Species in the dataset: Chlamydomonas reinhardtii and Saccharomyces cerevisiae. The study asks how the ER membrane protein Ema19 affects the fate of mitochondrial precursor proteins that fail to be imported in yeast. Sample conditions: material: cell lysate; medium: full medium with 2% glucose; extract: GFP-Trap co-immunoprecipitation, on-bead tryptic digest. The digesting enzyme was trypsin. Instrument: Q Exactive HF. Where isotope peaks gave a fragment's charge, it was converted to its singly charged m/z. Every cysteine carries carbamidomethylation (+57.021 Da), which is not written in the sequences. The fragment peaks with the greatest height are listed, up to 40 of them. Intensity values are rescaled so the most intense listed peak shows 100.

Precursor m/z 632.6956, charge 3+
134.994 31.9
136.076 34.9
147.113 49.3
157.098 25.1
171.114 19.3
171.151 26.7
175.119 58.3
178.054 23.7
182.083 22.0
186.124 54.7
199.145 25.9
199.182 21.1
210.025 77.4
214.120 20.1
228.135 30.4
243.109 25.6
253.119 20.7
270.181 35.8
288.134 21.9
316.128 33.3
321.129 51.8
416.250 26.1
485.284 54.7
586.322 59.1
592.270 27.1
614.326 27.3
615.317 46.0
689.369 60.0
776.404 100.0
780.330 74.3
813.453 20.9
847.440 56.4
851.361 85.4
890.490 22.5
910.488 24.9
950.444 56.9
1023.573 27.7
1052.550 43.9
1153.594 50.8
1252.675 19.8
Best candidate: FKAVVVVGDSNGHVGLGIK
Posterior probability: 0.60
Close rivals: other [0.40]
Fragment matches:
| m/z | ion |
|---|---|
| 147.113 | y1 |
| 1153.594 | y12 |
| 1252.675 | y13 |